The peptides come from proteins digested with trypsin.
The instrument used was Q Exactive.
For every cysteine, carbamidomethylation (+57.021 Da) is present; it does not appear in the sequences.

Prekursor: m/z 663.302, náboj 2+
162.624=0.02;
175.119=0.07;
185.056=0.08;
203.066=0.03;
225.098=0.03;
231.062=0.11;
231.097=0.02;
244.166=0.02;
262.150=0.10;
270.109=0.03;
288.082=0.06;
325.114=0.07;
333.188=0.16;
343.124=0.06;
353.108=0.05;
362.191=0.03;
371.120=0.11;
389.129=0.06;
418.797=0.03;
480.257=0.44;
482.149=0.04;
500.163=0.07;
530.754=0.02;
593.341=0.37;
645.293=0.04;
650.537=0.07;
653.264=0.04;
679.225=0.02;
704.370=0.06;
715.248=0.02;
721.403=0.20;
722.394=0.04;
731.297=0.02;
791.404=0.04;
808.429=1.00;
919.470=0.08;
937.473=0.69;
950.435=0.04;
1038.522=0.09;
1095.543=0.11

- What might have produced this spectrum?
  DDGTESQIFASR - 0.99

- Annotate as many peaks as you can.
  175.12 y1+; 262.15 y2+; 333.19 y3+; 480.26 y4+; 593.34 y5+; 721.40 y6+; 808.43 y7+; 937.47 y8+; 1038.52 y9+; 1095.54 y10+; 231.06 b2+; 288.08 b3+; 389.13 b4+; 704.37 y6-NH3+; 791.40 y7-NH3+; 919.47 y8-H2O+; 371.12 b4-H2O+; 500.16 b5-H2O+; 715.25 b7-H2O+; 203.07 a2+; 231.10 int TE

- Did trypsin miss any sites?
  Missed cleavages: none.

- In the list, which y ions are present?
  y1, y2, y3, y4, y5, y6, y7, y8, y9 and y10.

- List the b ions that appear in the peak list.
  b2, b3 and b4.